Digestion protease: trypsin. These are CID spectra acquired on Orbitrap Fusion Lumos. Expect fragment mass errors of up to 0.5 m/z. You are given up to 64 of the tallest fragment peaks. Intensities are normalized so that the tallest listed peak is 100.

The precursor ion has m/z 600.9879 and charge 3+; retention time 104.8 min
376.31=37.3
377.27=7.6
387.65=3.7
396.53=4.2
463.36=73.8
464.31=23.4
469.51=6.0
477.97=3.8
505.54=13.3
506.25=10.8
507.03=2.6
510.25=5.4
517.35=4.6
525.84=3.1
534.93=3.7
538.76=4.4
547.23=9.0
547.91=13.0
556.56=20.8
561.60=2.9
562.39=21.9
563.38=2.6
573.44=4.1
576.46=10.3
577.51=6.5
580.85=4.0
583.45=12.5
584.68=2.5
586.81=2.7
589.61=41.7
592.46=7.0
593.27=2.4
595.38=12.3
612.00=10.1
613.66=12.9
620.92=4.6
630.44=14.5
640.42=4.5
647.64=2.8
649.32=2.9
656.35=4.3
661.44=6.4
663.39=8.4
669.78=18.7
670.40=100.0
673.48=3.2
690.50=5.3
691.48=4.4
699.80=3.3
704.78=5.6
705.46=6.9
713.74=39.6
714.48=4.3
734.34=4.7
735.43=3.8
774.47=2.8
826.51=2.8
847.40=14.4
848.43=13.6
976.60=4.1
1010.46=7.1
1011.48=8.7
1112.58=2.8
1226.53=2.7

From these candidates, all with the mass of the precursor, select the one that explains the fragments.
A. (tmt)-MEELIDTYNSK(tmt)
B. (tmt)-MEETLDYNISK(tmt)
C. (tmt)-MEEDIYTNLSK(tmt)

Selected: C, (tmt)-MEEDIYTNLSK(tmt).

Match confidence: 99%
Ions assigned: y1 +K(tmt) 376.31, y2 +S 463.36, y3 +L 576.46, y4 +N 690.50, y6²⁺ +YT 477.97, y9²⁺ +EDI 656.35, b4 734.34, b5 +I 847.40, b6 +Y 1010.46, b7²⁺ +T 556.56, b8²⁺ +N 613.66, b9²⁺ +L 669.78, b10²⁺ +S 713.74, y4-NH3 673.48, y5-NH3 774.47, b7-H2O²⁺ 547.23, p-H2O³⁺ 595.38, y1 M+1 377.27, y2 M+1 464.31